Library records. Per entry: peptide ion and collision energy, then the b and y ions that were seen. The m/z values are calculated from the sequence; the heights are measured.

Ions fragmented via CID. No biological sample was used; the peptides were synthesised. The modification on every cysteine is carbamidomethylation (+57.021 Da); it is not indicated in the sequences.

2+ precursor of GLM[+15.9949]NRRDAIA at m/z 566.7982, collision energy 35
171.113 1 b2
203.139 2 y2
273.156 1 y5++
274.176 1 y3
318.148 1 b3
351.206 2 y6++
372.700 7 b6++
389.203 1 y4
408.228 8 y7++
430.214 100 b7++
432.191 1 b4
465.732 23 b8++
481.745 10 y8++
538.287 3 y9++
545.304 13 y5
588.292 2 b5
701.405 1 y6
744.393 1 b6
815.448 1 y7
859.420 1 b7
930.457 1 b8
962.484 1 y8
1043.542 1 b9

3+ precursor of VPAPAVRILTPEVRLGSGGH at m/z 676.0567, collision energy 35
197.128 1 b2
213.098 1 y2
268.166 3 b3
270.120 1 y3
342.183 1 y7++
346.216 1 b7++
357.152 1 y4
365.218 1 b4
391.717 15 y8++
402.758 1 b8++
414.173 1 y5
436.255 1 b5
456.238 1 y9++
459.300 1 b9++
504.765 13 y10++
509.824 2 b10++
527.257 1 y6
535.324 1 b6
555.289 3 y11++
558.350 1 b11++
622.872 1 b12++
668.373 1 y13++
683.358 1 y7
691.425 1 b7
746.423 1 y14++
750.456 2 b14++
782.427 3 y8
795.957 2 y15++
804.509 1 b8
806.998 1 b15++
831.476 2 y16++
835.509 1 b16++
880.002 100 y17++
907.536 3 b18++
911.469 1 y9
915.521 57 y18++
917.593 3 b9
936.047 27 b19++
964.047 23 y19++
1008.522 8 y10
1018.641 4 b10
1109.570 2 y11
1222.654 1 y12
1244.736 3 b12
1335.738 1 y13
1343.805 1 b13
1612.990 1 b15

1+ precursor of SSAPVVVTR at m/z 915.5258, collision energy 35
276.167 9 y2
343.161 7 b4
375.235 16 y3
442.230 21 b5
474.303 19 y4
541.298 57 b6
573.372 8 y5
640.366 29 b7
670.425 100 y6
741.414 84 b8
741.462 84 y7
828.494 16 y8

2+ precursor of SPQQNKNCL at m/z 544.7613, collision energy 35
185.092 7 b2
292.133 27 y2
313.151 6 b3
399.199 16 b7++
406.175 12 y3
441.209 21 b4
452.719 30 y7++
479.214 100 b8++
501.245 39 y8++
534.270 15 y4
555.252 8 b5
648.313 39 y5
683.347 23 b6
776.372 26 y6
797.390 20 b7
904.431 11 y7
957.421 4 b8
1001.483 1 y8

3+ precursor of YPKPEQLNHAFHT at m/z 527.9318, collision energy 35
195.113 1 b3++
257.124 8 y2
261.123 22 b2
306.648 11 y5++
308.160 1 b5++
363.670 11 y6++
372.190 10 b6++
389.218 22 b3
404.193 10 y3
420.212 13 y7++
428.732 9 b7++
475.230 51 y4
484.241 12 y8++
485.753 12 b8++
486.271 12 b4
548.762 3 y9++
554.283 30 b9++
589.801 36 b10++
597.289 100 y10++
612.289 26 y5
615.314 18 b5
661.336 39 y11++
663.336 96 b11++
709.862 43 y12++
726.332 20 y6
731.865 89 b12++
743.372 19 b6
839.416 7 y7
856.456 10 b7
967.474 2 y8
970.499 9 b8
1096.517 1 y9
1107.558 1 b9
1178.595 1 b10
1193.570 2 y10
1325.664 1 b11

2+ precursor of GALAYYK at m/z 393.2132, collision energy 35
129.066 14 b2
147.113 2 y1
242.150 29 b3
272.642 1 y4++
310.176 7 y2
313.187 22 b4
329.184 94 y5++
364.703 3 y6++
473.239 42 y3
476.250 6 b5
544.277 88 y4
639.314 5 b6
657.361 100 y5

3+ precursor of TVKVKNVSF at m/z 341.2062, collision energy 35
165.113 1 b3++
166.086 87 y1
201.123 42 b2
253.118 13 y2
278.694 1 b5++
329.218 39 b3
385.250 8 b7++
411.248 60 y7++
428.766 100 b8++
460.782 24 y8++
466.230 2 y4
556.382 1 b5
594.325 1 y5
670.425 1 b6
693.393 1 y6

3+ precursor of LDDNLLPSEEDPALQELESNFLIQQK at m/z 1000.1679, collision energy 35
315.203 1 y5++
344.145 1 b3
403.230 12 y3
445.758 1 y7++
458.188 3 b4
489.274 1 y8++
516.314 11 y4
553.796 4 y9++
571.272 8 b5
610.338 3 y10++
629.398 8 y5
684.356 25 b6
738.888 3 y12++
776.466 11 y6
781.409 3 b7
795.430 5 y13++
830.949 4 y14++
868.441 6 b8
879.475 11 y15++
890.509 9 y7
977.541 16 y8
1066.031 2 y18++
1106.584 9 y9
1109.547 3 y19++
1126.526 7 b10
1158.074 100 y20++
1214.616 19 y21++
1219.668 8 y10
1241.553 14 b11
1271.158 3 y22++
1338.606 12 b12
1348.711 4 y11
1385.693 5 y24++
1409.643 4 b13
1476.769 2 y12
1522.727 5 b14
1589.853 1 y13
1650.786 1 b15
1660.891 1 y14
1757.943 3 y15
1779.828 1 b16
1872.970 1 y16
1892.912 1 b17

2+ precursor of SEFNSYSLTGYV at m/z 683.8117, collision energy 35
217.082 1 b2
281.150 3 y2
338.171 7 y3
364.150 4 b3
439.219 18 y4
478.193 8 b4
552.303 14 y5
565.225 12 b5
639.335 100 y6
728.289 69 b6
802.398 18 y7
815.321 9 b7
889.430 12 y8
928.405 19 b8
1003.473 5 y9
1029.452 19 b9
1086.474 10 b10
1150.542 1 y10
1249.537 10 b11

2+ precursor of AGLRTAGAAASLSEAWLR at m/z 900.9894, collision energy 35
288.203 11 y2
385.219 5 b9++
398.251 23 b4
420.738 3 b10++
464.254 12 b11++
474.282 13 y3
499.299 11 b5
520.796 2 b12++
545.319 100 y4
552.296 2 y10++
564.312 7 b13++
570.336 12 b6
616.325 1 y12++
627.357 14 b7
664.352 5 b15++
674.362 14 y5
698.394 17 b8
702.367 18 y14++
757.392 9 b16++
761.394 28 y6
769.432 21 b9
780.418 7 y15++
836.960 11 y16++
840.469 24 b10
865.471 16 y17++
874.478 29 y7
927.501 12 b11
961.510 34 y8
1032.547 43 y9
1040.585 22 b12
1103.584 45 y10
1127.617 14 b13
1174.621 20 y11
1231.643 64 y12
1256.659 100 b14
1302.680 41 y13
1327.696 43 b15
1403.728 49 y14
1513.776 11 b16
1559.829 2 y15
1626.860 29 b17
1672.913 1 y16